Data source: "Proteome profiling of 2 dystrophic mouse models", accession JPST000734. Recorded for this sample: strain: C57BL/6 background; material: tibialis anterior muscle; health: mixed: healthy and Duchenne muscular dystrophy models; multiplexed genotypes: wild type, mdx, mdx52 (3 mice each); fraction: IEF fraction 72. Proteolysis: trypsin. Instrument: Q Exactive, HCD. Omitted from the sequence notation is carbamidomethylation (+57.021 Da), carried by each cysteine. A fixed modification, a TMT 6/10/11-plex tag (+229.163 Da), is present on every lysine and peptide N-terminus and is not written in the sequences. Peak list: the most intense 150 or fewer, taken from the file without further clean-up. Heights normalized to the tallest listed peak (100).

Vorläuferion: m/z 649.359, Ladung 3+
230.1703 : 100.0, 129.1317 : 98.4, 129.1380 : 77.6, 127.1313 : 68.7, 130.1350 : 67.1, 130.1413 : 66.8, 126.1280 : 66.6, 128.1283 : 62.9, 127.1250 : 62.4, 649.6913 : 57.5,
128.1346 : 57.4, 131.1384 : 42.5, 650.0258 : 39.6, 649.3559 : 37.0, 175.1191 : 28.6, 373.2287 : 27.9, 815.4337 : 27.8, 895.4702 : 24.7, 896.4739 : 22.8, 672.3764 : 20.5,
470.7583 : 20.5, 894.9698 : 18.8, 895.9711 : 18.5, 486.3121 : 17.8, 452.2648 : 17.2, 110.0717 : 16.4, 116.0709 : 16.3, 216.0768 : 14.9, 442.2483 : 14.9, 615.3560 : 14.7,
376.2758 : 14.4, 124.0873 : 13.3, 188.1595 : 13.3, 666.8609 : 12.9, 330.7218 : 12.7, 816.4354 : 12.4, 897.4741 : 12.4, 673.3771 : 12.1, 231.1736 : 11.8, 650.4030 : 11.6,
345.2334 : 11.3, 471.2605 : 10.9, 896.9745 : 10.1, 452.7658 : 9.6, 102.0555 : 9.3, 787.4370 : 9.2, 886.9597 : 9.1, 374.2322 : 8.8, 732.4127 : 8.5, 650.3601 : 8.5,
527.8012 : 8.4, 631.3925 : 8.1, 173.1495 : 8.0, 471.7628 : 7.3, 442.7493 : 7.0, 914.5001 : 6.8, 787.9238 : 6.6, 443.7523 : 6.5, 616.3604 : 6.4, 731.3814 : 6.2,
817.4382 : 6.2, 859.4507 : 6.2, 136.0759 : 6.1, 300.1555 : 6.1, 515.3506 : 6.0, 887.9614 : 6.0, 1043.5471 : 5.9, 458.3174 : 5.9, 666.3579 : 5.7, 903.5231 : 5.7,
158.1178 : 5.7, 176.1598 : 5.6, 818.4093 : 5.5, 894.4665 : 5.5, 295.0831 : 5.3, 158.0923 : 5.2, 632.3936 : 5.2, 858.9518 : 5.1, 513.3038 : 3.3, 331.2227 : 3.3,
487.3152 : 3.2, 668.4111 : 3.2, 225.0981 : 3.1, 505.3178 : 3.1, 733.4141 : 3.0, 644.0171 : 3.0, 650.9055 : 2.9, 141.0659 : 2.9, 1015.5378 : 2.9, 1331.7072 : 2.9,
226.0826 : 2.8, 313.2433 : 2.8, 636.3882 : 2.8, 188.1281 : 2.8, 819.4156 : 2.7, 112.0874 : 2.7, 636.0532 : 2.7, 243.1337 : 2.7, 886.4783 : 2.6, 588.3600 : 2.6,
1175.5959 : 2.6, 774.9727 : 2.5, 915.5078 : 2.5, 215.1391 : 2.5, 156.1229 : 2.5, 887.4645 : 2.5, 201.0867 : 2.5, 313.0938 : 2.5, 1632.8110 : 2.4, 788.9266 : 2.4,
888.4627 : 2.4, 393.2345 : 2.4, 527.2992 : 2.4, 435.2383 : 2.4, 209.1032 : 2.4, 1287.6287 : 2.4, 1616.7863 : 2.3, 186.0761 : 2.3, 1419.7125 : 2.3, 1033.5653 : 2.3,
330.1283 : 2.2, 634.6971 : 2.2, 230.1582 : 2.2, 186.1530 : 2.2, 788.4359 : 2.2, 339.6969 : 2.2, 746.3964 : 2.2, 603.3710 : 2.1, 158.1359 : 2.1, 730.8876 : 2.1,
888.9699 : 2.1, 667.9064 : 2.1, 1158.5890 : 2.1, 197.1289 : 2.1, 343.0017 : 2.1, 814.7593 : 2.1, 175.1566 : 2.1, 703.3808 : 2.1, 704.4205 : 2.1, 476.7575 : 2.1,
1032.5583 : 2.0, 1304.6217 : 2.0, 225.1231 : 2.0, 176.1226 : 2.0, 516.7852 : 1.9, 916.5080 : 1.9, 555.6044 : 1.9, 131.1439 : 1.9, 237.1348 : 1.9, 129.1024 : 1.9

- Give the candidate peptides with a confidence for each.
  1) E[+14.0157]LEGE[+14.0157]VENEQKR, strong

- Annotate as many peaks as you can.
  imm E = 102.0555; imm R-NH3 = 112.0874; tag reporter = 126.1280; tag reporter = 127.1250; tag reporter = 127.1313; tag reporter = 128.1283; tag reporter = 128.1346; tag reporter = 129.1317; tag reporter = 129.1380; tag reporter = 130.1350; tag reporter = 130.1413; tag reporter = 131.1384; tag reporter = 131.1439; y1-NH3 = 158.0923; y1 = 175.1191; y1 isotope = 176.1226; cleaved tag = 230.1703; cleaved tag isotope = 231.1736; internal LEG = 300.1555; internal EGE[+14.0157] = 330.1283; y3(2+) = 330.7218; y3(2+) isotope = 331.2227; a1 = 345.2334; b1 = 373.2287; b1 isotope = 374.2322; y5(2+) = 452.2648; y5(2+) isotope = 452.7658; a2 = 458.3174; b2 = 486.3121; b2 isotope = 487.3152; y2-NH3 = 515.3506; y6(2+) = 516.7852; b3 = 615.3560; b3 isotope = 616.3604; prec(3+) = 649.3559; prec(3+) isotope = 649.6913; prec(3+) 2nd isotope = 650.0258; prec(3+) 3rd isotope = 650.3601; y9(2+) = 666.3579; b4 = 672.3764; b4 isotope = 673.3771; y10(2+) = 730.8876; a5 = 787.4370; a5 isotope = 788.4359; b5 = 815.4337; b5 isotope = 816.4354; b5 2nd isotope = 817.4382; b11(2+) = 886.4783; y5 = 903.5231; b6 = 914.5001; b6 isotope = 915.5078; b6 2nd isotope = 916.5080; y6-NH3 = 1015.5378; y6 = 1032.5583; y6 isotope = 1033.5653; b7 = 1043.5471; y9 = 1331.7072